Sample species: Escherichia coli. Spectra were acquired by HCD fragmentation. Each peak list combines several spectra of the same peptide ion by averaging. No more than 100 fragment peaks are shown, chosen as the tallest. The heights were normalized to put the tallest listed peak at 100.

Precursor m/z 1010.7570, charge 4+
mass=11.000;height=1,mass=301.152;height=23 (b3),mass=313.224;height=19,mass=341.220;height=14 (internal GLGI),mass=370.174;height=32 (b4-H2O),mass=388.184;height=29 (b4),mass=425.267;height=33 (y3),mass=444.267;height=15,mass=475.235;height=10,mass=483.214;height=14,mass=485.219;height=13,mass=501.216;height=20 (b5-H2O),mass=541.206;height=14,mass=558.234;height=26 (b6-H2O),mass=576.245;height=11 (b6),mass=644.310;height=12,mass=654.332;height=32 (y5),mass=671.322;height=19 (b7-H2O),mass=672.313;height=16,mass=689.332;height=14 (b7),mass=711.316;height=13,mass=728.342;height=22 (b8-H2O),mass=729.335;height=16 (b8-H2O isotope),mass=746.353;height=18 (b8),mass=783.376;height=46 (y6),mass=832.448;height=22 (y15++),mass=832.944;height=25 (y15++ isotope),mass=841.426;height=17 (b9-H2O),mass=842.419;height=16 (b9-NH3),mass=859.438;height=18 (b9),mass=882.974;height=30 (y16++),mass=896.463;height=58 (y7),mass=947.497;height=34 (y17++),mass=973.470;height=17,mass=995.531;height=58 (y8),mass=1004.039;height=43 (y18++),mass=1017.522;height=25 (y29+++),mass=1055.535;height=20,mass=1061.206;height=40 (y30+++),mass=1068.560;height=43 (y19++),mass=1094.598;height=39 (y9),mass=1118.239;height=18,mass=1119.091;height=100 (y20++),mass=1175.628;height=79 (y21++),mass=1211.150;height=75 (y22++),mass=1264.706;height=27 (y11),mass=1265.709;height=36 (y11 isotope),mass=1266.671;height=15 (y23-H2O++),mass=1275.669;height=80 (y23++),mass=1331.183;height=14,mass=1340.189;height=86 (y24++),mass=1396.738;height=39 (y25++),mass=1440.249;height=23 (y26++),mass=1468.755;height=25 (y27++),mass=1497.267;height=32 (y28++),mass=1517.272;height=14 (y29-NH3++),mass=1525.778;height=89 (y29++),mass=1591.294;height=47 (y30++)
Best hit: SVNSMGLGIMGGGSLEEALTELETGRADAVVVLENDLHR
Conf.: 0.99
Other contenders: nothing close
Molecular formula: C169H283N49O61S2
Theoretical neutral mass: 4038.9990 Da
Bonds covered: 28 of 38
From protein: NADH-quinone oxidoreductase subunit G (nuoG, P33602)
Location: 535-573